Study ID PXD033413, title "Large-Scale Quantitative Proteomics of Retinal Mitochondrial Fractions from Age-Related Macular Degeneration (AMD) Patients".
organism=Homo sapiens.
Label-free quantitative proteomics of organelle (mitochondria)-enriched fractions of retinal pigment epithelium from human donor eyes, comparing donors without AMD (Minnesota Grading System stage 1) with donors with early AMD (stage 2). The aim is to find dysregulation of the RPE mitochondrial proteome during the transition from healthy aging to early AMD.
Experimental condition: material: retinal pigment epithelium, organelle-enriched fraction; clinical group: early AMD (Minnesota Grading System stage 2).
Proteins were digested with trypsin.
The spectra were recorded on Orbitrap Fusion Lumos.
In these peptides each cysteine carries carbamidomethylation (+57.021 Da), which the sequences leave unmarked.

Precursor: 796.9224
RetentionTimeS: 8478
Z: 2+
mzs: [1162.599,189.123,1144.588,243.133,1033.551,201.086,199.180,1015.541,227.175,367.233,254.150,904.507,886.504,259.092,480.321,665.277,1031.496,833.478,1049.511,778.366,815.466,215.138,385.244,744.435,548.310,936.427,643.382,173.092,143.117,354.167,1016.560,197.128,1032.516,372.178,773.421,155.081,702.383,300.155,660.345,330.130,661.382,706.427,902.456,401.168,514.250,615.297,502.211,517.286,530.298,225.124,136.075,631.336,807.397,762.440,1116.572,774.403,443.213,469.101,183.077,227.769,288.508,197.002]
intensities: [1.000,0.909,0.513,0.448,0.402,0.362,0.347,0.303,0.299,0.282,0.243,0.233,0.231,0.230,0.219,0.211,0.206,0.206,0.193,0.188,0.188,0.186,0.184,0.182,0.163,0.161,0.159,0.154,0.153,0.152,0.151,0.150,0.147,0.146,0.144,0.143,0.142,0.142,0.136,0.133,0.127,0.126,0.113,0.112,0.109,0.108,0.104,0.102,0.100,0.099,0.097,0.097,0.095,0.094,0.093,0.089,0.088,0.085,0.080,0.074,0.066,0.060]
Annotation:
m/z 189.123: y2 +AV
m/z 227.175: b2 +LL
m/z 385.244: b4 +GT
m/z 762.440: b7 +IYT
m/z 833.478: b8 +A
m/z 904.507: b9 +A
m/z 1033.551: b10 +E
m/z 1162.599: b11 +E
m/z 300.155: y3-H2O
m/z 367.233: b4-H2O
m/z 480.321: b5-H2O
m/z 643.382: b6-H2O
m/z 744.435: b7-H2O
m/z 815.466: b8-H2O
m/z 886.504: b9-H2O
m/z 1015.541: b10-H2O
m/z 1144.588: b11-H2O
m/z 199.180: a2
m/z 155.081: int(TA-H2O)
m/z 173.092: int(TA)
m/z 183.077: int(AE-H2O)
m/z 197.128: int(TI-H2O)
m/z 201.086: int(AE)
m/z 215.138: int(TI)
m/z 225.124: int(EI-H2O)
m/z 243.133: int(EI)
m/z 259.092: int(EE)
m/z 330.130: int(AEE)
m/z 354.167: int(EEI-H2O)
m/z 372.178: int(EEI)
m/z 401.168: int(AAEE)
m/z 443.213: int(AEEI)
m/z 136.075: immonium Y
Call: LLGTIYTAAEEIEAV (prob. 0.98)
Modifications: none
Elemental formula: C72H117N15O25
Precursor error: -2.7 ppm
Matched intensity: 69%
Bond coverage: 8 of 14
Stretches of unproven order: G3-T4, I5-T7, I12-E13, A14-V15